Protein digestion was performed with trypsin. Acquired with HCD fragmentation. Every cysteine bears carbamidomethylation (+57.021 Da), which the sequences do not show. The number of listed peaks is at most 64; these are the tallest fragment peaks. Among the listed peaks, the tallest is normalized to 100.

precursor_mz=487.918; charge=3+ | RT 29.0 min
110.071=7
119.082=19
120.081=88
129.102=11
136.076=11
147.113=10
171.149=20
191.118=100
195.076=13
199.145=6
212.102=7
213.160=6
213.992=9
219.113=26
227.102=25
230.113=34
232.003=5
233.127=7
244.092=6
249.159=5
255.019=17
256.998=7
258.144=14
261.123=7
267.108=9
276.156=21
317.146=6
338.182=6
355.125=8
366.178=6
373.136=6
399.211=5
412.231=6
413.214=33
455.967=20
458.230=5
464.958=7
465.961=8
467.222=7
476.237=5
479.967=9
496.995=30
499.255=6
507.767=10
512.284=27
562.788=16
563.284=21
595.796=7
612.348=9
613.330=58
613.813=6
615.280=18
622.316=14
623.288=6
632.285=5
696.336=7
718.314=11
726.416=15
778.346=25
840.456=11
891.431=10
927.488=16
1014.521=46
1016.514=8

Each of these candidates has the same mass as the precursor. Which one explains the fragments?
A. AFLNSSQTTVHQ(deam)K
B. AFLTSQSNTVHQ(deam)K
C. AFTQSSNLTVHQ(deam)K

C
Ion matches (b and y): 8 for A, 7 for B and 12 for C.

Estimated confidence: near certain
Fragment ions:
mz,ion
191.118,a2
120.081,imm(F)
613.330,y5
1014.521,y9
230.113,internal TQ
413.214,y3
512.284,y4
219.113,b2
563.284,y10-NH3++
276.156,y2
562.788,y10-H2O++
927.488,y8
726.416,y6
258.144,y2-H2O
622.316,y11++
129.102,y1-H2O
840.456,y7
718.314,b7-H2O
507.767,y9++
147.113,y1
267.108,internal HQ(deam)
212.102,internal TQ-H2O
110.071,imm(H)
467.222,internal TVHQ(deam)
317.146,internal TQS
338.182,internal TVH
499.255,y9-NH3++
366.178,internal VHQ(deam)